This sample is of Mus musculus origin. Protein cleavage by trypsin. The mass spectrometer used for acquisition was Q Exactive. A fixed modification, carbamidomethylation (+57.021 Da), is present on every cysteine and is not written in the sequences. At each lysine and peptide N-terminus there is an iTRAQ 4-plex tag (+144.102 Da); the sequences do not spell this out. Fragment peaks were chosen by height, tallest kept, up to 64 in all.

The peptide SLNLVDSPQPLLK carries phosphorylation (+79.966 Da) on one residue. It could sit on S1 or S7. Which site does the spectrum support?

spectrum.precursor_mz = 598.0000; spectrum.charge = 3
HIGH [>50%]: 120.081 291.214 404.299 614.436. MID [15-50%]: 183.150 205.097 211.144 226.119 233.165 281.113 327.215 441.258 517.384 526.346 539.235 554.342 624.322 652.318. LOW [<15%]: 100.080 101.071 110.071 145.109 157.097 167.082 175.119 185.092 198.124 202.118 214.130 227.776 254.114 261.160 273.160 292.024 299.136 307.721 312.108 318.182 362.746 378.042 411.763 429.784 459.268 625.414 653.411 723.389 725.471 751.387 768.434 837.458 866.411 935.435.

The site is S1, that is, S[Phospho]LNLVDSPQPLLK. Checked against b3+ at 539.235, b4+ at 652.318 and b5+ at 751.387: S1 fits, no fit for S7.

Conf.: 99%
Labelled peaks: 614.436 (y4+), 404.299 (y2+), 291.214 (y1+), 226.119 (int PQ), 652.318 (b4+), 539.235 (b3+), 183.150 (int PL-CO), 554.342 (b4-H3PO4+), 517.384 (y3+), 441.258 (b3-H3PO4+), 211.144 (int PL), 624.322 (a4+), 327.215 (b2-H3PO4+), 145.109 (intact tag), 653.411 (b5-H3PO4+), 751.387 (b5+), 768.434 (b6-H3PO4+), 866.411 (b6+), 307.721 (y4++), 198.124 (int PQ-CO), 725.471 (y5-NH3+), 312.108 (b1+), 101.071 (Imm-Q), 935.435 (b7-H2O+), 185.092 (int SP), 411.763 (y6-NH3++), 723.389 (a5+), 167.082 (int SP-H2O), 157.097 (int SP-CO)